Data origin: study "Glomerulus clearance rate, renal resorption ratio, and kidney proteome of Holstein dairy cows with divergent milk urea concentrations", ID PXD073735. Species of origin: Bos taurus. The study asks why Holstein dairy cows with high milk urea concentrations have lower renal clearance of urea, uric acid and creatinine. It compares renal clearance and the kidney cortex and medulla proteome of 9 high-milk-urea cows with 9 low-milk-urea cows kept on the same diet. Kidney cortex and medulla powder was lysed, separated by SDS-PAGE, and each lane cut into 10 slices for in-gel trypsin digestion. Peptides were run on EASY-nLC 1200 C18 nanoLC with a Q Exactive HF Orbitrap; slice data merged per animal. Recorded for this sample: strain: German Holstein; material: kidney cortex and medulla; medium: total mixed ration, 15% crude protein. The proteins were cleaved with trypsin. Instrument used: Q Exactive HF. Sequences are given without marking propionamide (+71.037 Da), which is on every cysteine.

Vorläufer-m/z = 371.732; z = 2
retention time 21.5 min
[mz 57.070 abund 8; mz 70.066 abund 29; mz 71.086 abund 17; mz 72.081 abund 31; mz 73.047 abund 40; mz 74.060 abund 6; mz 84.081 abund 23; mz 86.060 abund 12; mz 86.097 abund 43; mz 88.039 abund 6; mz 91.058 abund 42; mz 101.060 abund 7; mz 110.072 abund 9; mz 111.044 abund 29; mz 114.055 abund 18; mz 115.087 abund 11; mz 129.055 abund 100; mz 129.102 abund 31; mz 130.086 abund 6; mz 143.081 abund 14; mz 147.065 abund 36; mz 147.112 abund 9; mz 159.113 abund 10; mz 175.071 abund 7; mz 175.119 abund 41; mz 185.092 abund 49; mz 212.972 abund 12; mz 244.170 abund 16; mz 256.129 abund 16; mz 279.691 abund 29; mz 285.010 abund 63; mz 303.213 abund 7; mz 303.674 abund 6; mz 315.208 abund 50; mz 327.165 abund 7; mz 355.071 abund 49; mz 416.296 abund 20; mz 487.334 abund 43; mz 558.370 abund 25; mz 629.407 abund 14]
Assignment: (+42.01)-AAAALKR
Assignment confidence: near certain
Formula: C32H59N11O9
Explained intensity: 42%
Observed mass: 741.449 Da
Stretches of unproven order: none
Explained peaks:
  175.119 y1 +R
  303.213 y2 +K
  416.296 y3 +L
  487.334 y4 +A
  244.170 y4++
  558.370 y5 +A
  279.691 y5++
  629.407 y6 +A
  315.208 y6++
  114.055 b1 +(+42.01)-A
  185.092 b2 +A
  256.129 b3 +A
  327.165 b4 +A
  86.060 a1
  84.081 immonium K-NH3
  86.097 immonium L/I